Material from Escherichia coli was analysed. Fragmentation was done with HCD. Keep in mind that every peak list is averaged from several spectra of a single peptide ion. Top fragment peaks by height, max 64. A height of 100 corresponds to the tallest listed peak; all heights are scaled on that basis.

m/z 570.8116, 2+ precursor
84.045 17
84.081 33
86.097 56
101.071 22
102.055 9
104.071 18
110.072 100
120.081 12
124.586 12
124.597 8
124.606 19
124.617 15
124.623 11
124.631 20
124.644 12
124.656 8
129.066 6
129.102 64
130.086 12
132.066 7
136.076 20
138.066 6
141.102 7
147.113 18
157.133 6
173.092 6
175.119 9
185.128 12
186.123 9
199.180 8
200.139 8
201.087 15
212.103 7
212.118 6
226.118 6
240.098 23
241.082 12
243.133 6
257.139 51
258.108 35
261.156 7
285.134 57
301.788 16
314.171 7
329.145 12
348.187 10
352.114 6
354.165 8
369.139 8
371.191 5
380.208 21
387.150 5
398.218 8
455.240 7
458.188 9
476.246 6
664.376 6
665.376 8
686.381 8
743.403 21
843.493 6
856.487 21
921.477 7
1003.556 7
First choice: HFIGPLQSNK
Est. probability: 99%
Calculated mass: 1139.6087 Da | Explained intensity: 56% | Cleavages seen: 8 of 9 | Protein: Pyridoxal phosphate homeostasis protein (yggS, P67080) | Protein positions: 80-89 | Protein's organism: Escherichia coli
Labelled peaks:
84.045 17 imm(Q-17)
84.081 33 imm(K-17)
86.097 56 imm(L/I)
101.071 22 imm(Q)
102.055 9 none
104.071 18 none
110.072 100 imm(H)
120.081 12 imm(F)
124.586 12 none
124.597 8 none
124.606 19 none
124.617 15 none
124.623 11 none
124.631 20 none
124.644 12 none
124.656 8 none
129.066 6 none
129.102 64 y1-18
130.086 12 y1-17
132.066 7 none
136.076 20 none
138.066 6 none
141.102 7 none
147.113 18 y1
157.133 6 none
173.092 6 none
175.119 9 none
185.128 12 none
186.123 9 none
199.180 8 none
200.139 8 none
201.087 15 none
212.103 7 none
212.118 6 none
226.118 6 none
240.098 23 none
241.082 12 none
243.133 6 none
257.139 51 a2
258.108 35 none
261.156 7 y2
285.134 57 b2
301.788 16 none
314.171 7 none
329.145 12 none
348.187 10 y3
352.114 6 none
354.165 8 none
369.139 8 none
371.191 5 none
380.208 21 b3-18
387.150 5 none
398.218 8 b3
455.240 7 b4
458.188 9 none
476.246 6 y4
664.376 6 none
665.376 8 b6
686.381 8 y6
743.403 21 y7
843.493 6 none
856.487 21 y8
921.477 7 none
1003.556 7 y9